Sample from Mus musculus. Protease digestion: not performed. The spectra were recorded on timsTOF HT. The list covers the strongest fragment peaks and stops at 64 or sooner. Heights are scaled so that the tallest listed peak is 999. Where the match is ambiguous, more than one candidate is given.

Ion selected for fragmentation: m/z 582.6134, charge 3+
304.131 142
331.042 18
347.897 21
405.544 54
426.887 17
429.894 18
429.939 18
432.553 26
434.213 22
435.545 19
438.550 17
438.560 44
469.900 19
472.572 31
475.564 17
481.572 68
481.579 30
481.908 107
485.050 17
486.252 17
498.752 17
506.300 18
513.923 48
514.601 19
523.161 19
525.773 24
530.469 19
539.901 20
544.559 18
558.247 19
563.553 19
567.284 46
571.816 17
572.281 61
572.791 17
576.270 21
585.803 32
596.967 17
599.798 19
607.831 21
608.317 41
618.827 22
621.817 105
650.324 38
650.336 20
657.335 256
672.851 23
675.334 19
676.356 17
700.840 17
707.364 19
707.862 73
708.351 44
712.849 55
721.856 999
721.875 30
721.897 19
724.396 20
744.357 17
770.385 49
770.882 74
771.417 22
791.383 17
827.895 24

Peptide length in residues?
15 residues.

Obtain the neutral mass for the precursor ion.
That works out to 1744.818 Da: (m/z − 1.00728) × 3.

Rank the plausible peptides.
[Acetyl]-TTSQKHRDFVAEPMG [99%]

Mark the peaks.
304.131 is y(3), 707.862 is y(12)++, 498.752 is b(8)++, 572.281 is b(9)++, 621.817 is b(10)++, 657.335 is b(11)++, 721.856 is b(12)++, 770.385 is b(13)++, 712.849 is b(12)-H2O++, 770.882 is b(13)++ M+1